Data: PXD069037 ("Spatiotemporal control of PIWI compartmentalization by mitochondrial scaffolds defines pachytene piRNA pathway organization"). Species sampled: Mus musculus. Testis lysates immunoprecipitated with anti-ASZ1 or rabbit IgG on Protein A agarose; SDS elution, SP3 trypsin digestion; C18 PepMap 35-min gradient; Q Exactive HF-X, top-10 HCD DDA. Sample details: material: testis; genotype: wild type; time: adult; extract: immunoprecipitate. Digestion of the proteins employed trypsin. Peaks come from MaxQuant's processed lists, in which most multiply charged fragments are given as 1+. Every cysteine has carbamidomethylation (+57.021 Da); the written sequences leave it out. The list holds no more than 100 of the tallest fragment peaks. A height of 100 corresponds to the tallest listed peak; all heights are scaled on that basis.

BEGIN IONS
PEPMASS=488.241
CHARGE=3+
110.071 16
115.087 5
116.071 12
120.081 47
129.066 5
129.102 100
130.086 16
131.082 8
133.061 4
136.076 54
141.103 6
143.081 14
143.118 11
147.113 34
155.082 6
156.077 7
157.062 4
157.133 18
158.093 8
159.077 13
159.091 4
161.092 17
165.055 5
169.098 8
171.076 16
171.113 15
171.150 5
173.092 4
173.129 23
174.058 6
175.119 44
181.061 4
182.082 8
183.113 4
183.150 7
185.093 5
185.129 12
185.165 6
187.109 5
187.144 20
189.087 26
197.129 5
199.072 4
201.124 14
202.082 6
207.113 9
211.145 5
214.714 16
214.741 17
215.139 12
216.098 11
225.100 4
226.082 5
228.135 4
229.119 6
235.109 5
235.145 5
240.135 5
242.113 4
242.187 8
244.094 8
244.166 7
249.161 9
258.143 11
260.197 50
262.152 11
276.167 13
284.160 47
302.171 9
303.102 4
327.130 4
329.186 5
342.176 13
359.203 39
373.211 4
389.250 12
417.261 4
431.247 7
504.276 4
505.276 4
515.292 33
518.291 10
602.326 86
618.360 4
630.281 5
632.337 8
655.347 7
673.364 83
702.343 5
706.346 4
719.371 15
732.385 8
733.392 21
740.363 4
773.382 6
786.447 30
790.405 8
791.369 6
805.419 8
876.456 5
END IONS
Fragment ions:
158.093: y1-NH3
173.129: a2
175.119: y1
183.113: b2-H2O
201.124: b2
276.167: y2
329.186: b3
389.250: y3
518.291: y4
632.337: y5
702.343: y6-NH3
719.371: y6
773.382: y7-NH3
790.405: y7
Sequence: ISQNETASNELTR - 0.90
PTMs: none
Monoisotopic mass: 1461.7059 Da
Share of listed intensity explained: 12%
Bond coverage: 9 of 12
Species: Mus musculus
Order taken from the database: I1-S2, N4-T6